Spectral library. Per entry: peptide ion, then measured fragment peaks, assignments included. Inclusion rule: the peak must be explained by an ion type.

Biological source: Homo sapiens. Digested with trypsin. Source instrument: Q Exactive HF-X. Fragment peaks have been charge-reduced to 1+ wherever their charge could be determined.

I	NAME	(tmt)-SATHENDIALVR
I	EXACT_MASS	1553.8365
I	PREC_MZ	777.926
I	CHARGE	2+
m/z  Intensity  ion
110.07  0.03  Imm-H
112.09  0.01  Imm-R-NH3
158.09  0.02  y1-NH3
175.12  0.20  y1
230.17  0.17  tag ion
257.16  0.03  y2-NH3
274.19  0.02  y2
289.21  0.03  a1
317.20  0.06  b1
360.24  0.04  a2
370.25  0.01  y3-NH3
388.24  0.07  b2
435.22  0.03  b6²⁺
458.31  0.02  y4
461.29  0.01  a3
471.28  0.01  b3-H2O
483.73  0.02  b7-H2O²⁺
484.22  0.02  b7-NH3²⁺
489.29  0.08  b3
549.28  0.13  b8²⁺
571.39  0.28  y5
598.35  0.02  a4
626.35  0.04  b4
641.34  0.01  b10²⁺
686.42  0.01  y6
755.39  0.03  b5
768.92  0.08  p-H2O²⁺
800.46  0.06  y7
869.43  0.01  b6
929.51  0.06  y8
984.46  0.55  b7
1066.56  0.07  y9
1167.61  0.04  y10
1168.58  0.22  b9
1238.65  0.05  y11
1281.66  0.01  b10
1554.84  1.00  p
Probability correct: 99%

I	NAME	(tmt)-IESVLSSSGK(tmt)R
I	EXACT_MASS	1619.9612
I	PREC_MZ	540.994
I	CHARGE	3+
m/z  Intensity  ion
112.09  0.02  Imm-R-NH3
175.12  0.09  y1
230.17  0.21  tag ion
315.26  0.04  a1
343.25  0.04  b1
472.30  0.05  b2
559.33  0.10  b3
572.37  0.03  y3-NH3
630.40  0.03  a4
658.40  0.16  b4
676.43  0.02  y4
746.44  0.04  y5-NH3
763.46  0.03  y5
771.48  0.04  b5
833.47  0.04  y6-NH3
850.50  0.07  y6
858.52  0.01  b6
946.55  0.02  y7-NH3
963.58  0.06  y7
1149.68  0.07  y9
1260.71  0.02  y10-H2O
1278.72  0.12  y10
1620.97  1.00  p
Probability correct: 99%

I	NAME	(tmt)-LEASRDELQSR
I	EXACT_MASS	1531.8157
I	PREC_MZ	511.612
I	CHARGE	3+
m/z  Intensity  ion
101.07  0.04  Imm-Q
102.05  0.04  Imm-E
112.09  0.07  Imm-R-NH3
158.09  0.08  y1-NH3
175.12  0.22  y1
230.17  0.37  tag ion
245.12  0.04  y2-NH3
262.15  0.04  y2
315.26  0.03  a1
343.25  0.07  b1
390.21  0.06  y3
472.30  0.10  b2
503.29  0.11  y4
543.33  0.07  b3
632.34  0.07  y5
747.36  0.08  y6
884.47  0.04  b6-NH3
901.49  0.07  b6
1002.54  0.07  a7
1030.54  0.18  b7
1061.53  0.10  y9
1115.63  0.05  a8
1143.62  0.08  b8
1190.57  0.05  y10
1243.69  0.03  a9
1271.68  0.06  b9
1330.72  0.04  a10
1358.70  0.08  b10
1532.82  1.00  p
Probability correct: 99%

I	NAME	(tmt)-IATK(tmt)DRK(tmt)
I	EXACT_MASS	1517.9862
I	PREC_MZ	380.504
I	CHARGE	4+
m/z  Intensity  ion
112.09  0.03  Imm-R-NH3
230.17  0.92  tag ion
315.26  0.04  a1
343.25  0.14  b1
376.28  0.24  y1
414.29  0.13  b2
436.80  0.05  b4²⁺
515.35  0.03  y2-NH3
532.38  0.13  y2
630.38  0.06  y3-NH3
987.62  0.26  b5
1159.72  0.05  y6-NH3
1176.75  0.04  y6
1518.99  1.00  p
Probability correct: 99%